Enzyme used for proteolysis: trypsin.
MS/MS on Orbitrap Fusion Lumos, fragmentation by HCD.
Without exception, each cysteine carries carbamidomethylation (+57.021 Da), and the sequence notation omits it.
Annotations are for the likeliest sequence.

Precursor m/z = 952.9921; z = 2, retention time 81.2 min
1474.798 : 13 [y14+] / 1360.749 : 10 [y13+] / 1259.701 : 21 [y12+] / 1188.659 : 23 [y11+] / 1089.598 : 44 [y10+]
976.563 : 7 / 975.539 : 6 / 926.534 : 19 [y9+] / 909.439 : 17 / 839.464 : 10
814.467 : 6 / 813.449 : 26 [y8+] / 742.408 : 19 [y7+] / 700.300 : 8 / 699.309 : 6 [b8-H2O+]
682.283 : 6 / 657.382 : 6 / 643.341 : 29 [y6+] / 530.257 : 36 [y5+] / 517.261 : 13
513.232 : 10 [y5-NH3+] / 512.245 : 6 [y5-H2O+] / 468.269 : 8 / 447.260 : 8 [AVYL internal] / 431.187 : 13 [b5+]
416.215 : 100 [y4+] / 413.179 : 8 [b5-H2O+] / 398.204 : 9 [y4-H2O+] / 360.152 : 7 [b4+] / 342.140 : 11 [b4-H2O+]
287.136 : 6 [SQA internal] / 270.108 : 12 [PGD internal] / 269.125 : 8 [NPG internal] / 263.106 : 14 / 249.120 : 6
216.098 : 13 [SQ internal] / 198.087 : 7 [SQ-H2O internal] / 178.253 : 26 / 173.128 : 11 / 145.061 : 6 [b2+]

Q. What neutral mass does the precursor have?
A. The calculation (m/z − 1.00728) × 2 returns 1903.970 Da.

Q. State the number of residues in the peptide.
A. Residue count: 19.

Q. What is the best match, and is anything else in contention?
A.
  SGSQANTAVYLAVLNPGDK (prob. 99%)